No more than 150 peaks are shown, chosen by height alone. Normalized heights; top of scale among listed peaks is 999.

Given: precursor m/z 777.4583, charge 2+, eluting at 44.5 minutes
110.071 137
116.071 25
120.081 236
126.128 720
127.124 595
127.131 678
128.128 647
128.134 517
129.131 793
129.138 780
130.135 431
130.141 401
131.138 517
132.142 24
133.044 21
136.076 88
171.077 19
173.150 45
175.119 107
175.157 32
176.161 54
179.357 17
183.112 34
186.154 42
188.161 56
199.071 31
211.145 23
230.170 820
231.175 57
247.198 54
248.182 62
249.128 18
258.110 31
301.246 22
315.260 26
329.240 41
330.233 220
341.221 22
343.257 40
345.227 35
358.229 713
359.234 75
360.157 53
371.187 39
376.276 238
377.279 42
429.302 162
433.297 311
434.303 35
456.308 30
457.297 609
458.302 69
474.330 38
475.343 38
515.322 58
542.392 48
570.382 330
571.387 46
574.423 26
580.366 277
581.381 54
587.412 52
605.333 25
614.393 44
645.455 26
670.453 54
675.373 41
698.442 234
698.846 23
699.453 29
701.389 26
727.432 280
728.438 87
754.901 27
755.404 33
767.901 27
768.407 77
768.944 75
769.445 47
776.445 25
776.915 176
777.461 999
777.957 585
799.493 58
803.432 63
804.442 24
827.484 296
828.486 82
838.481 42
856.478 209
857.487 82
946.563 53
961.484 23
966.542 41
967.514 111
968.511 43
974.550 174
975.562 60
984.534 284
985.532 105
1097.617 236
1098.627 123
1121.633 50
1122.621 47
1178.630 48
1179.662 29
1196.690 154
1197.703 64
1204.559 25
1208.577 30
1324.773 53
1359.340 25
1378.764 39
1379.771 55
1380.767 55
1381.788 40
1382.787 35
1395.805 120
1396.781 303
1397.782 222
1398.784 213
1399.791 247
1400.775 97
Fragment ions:
y1 +K(tmt)	376.276
y2 +G	433.297
y3 +F	580.366
y4 +F	727.432
y5 +E	856.478
y6 +Q	984.534
y7 +I	1097.617
y8 +V	1196.690
b1 +(tmt)-Q	358.229
b2 +V	457.297
b3 +I	570.382
b4 +Q	698.442
b5 +E	827.484
b6 +F	974.550
b8 +FG	1178.630
y6-NH3	967.514
y8-NH3	1179.662
a1	330.233
a2	429.302
a3	542.392
a5	799.493
a6	946.563
parent-NH3^2	768.944
parent^2	777.461
QE internal	258.110
VIQ internal	341.221
immonium F	120.081
tag ion	230.170
reporter ion	126.128
reporter ion	127.124
reporter ion	127.131
reporter ion	128.128
reporter ion	128.134
reporter ion	129.131
reporter ion	129.138
reporter ion	130.135
reporter ion	130.141
reporter ion	131.138
reporter ion 13C	132.142
tag ion 13C	231.175
b1 13C	359.234
y1 13C	377.279
y2 13C	434.303
b2 13C	458.302
b3 13C	571.387
y4 13C	728.438
parent-NH3^2 13C	769.445
parent^2 13C	777.957
b5 13C	828.486
y5 13C	857.487
y6-NH3 13C	968.511
b6 13C	975.562
y6 13C	985.532
y7 13C	1098.627
y8 13C	1197.703
Sequence: (tmt)-QVIQEFFGK(tmt)
Confidence in the match: 99%
Mods: a TMT 6/10/11-plex tag on the N-terminus and a TMT 6/10/11-plex tag on K9
Molecular formula: C68[13C]8H118N14[15N]2O18
Share of listed intensity explained: 79%
Cleavages seen: 8 of 8
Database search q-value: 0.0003
Source protein: Heat shock 70 kDa protein 13 (HSPA13, P48723)
Taxon: Homo sapiens
Measured neutral mass: 1552.902 Da
Stretches of unproven order: none

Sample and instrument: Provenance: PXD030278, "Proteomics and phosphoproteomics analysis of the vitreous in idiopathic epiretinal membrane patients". The sample originates from Homo sapiens. The study characterizes the vitreous proteome and phosphoproteome of patients with idiopathic epiretinal membrane, compared with patients with idiopathic macular hole as controls, to find fibrosis-related biomarkers and therapeutic targets. Samples were TMT-labelled and pooled, with parallel reaction monitoring used for verification. The sample: material: vitreous humor. Enzyme: trypsin. Instrument = Orbitrap Exploris 480; fragmentation = HCD.